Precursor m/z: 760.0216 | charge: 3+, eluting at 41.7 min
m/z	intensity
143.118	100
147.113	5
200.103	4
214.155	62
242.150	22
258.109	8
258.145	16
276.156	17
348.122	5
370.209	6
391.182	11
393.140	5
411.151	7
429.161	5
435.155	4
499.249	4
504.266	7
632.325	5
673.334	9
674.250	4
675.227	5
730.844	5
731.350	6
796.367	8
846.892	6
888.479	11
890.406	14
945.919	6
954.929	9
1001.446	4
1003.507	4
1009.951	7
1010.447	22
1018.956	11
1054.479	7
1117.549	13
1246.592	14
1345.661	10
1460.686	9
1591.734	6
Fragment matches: 147.113 (y1) | 276.156 (y2) | 391.182 (y3) | 504.266 (y4) | 632.325 (y5) | 888.479 (y7) | 1003.507 (y8) | 1117.549 (y9) | 1246.592 (y10) | 1345.661 (y11) | 673.334 (y11 2+) | 1460.686 (y12) | 730.844 (y12 2+) | 1591.734 (y13) | 796.367 (y13 2+) | 846.892 (y14 2+) | 890.406 (y15 2+) | 954.929 (y16 2+) | 1018.956 (y17 2+) | 1054.479 (y18 2+) | 242.150 (b2) | 370.209 (b3) | 499.249 (b4) | 258.145 (y2-H2O) | 945.919 (y16-H2O 2+) | 1009.951 (y17-H2O 2+) | 1010.447 (y17-NH3 2+) | 143.118 (a1) | 214.155 (a2) | 200.103 (internal-AQ) | 258.109 (internal-QE) | 348.122 (internal-TMD) | 435.155 (internal-STMD) | 731.350 (y12 2+ isotope)
Shortlist: {"[+57.0215]-LAQESTMDVENDKQQLDEK": "probable"}
Chemical formula: C92H152N26O39S
Calculated monoisotopic mass: 2277.0431 Da
Share of listed intensity explained: 94%
Bond coverage: 17 of 18
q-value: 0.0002
Protein: Myosin-1 (Myh1, Q5SX40)
Taxon: Mus musculus
Precursor neutral mass: 2277.043 Da
Order not shown by the fragments: K13-Q14

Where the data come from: Origin (species): Mus musculus. Sample conditions: material: soleus muscle fiber sarcoplasm, laser-microdissected; extract: tryptic digest. Cleavage enzyme: trypsin. Run on Q Exactive.